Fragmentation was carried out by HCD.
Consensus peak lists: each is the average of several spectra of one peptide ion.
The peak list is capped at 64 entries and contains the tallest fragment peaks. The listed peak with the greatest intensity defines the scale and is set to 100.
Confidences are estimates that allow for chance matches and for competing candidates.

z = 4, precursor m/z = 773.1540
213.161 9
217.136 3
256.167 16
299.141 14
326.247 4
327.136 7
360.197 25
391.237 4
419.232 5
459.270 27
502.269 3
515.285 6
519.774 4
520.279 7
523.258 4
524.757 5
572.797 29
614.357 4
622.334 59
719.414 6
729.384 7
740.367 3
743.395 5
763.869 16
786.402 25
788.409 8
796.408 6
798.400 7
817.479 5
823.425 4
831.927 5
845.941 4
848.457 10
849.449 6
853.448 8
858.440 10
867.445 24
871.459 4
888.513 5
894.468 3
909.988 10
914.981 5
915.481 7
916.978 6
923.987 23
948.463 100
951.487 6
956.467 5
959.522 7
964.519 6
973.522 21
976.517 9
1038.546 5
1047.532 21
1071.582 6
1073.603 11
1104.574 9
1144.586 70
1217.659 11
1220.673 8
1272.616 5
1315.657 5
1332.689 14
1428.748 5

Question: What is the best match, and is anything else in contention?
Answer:
1. AALYTKAEQQLDKDSAIVPVYYYVNAR (prob. 0.99)

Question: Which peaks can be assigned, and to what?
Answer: internal-IV = 213.161, b3 = 256.167, internal-YY-CO = 299.141, internal-YY = 327.136, y3 = 360.197, a4 = 391.237, b4 = 419.232, y4 = 459.270, b5-H2O = 502.269, b5 = 520.279, internal-PVYY = 523.258, y9++ = 572.797, y5 = 622.334, b7 = 719.414, b14++ = 788.409, b15++ = 831.927, b8 = 848.457, b8 isotope = 849.449, b16-H2O++ = 858.440, b16++ = 867.445, b17-H2O++ = 914.981, b17-NH3++ = 915.481, b17++ = 923.987, y7 = 948.463, b18-H2O++ = 964.519, b18++ = 973.522, b9 = 976.517, y8 = 1047.532, b20++ = 1071.582, b10 = 1104.574, y9 = 1144.586, b11 = 1217.659, b12-NH3 = 1315.657, b12 = 1332.689